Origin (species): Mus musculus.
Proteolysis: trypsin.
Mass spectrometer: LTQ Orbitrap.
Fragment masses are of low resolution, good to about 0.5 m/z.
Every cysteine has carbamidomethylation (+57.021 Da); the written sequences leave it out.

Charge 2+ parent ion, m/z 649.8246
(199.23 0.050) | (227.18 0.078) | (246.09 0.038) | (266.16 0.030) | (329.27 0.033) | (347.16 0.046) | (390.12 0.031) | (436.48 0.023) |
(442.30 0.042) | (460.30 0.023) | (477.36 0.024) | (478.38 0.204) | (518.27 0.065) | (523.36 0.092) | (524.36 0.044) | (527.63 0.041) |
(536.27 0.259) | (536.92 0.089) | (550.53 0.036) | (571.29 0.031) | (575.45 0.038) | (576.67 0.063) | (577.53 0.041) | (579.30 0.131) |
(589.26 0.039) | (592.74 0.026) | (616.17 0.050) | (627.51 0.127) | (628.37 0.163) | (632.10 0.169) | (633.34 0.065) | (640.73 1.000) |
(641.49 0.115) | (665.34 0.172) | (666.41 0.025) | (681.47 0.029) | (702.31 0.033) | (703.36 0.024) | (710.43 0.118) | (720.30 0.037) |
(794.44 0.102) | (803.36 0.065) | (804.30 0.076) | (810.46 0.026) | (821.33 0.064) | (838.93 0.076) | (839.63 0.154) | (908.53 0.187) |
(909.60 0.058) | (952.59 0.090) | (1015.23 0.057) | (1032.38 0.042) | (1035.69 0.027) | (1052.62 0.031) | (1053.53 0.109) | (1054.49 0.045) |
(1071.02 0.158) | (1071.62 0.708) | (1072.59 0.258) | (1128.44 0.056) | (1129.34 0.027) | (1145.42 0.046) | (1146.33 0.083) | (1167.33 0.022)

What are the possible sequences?
MNTLEMTPEVK[+6.0201], high, 99%

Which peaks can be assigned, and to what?
y_4 = 478.38 | y_5 +T = 579.30 | y_6 +M = 710.43 | y_7 +E = 839.63 | y_8 +L = 952.59 | y_9 +T = 1053.53 | b_2 +MN = 246.09 | b_3 +T = 347.16 | b_5 +LE = 589.26 | b_6 +M = 720.30 | b_10 = 1146.33 | y_9-H2O = 1035.69 | b_3-H2O = 329.27 | b_4-H2O = 442.30 | b_5-H2O = 571.29 | b_6-H2O = 702.31 | b_7-H2O = 803.36 | b_7-NH3 = 804.30 | b_10-H2O = 1128.44 | precursor-H2O(2+) = 640.73 | y_9+i = 1054.49 | b_10-H2O+i = 1129.34

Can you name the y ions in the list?
y4, y5, y6, y7, y8 and y9.

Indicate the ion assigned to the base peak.
At m/z 640.73 the ion is precursor-H2O(2+), which denotes the whole peptide after loss of water.

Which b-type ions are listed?
b2, b3, b5, b6 and b10.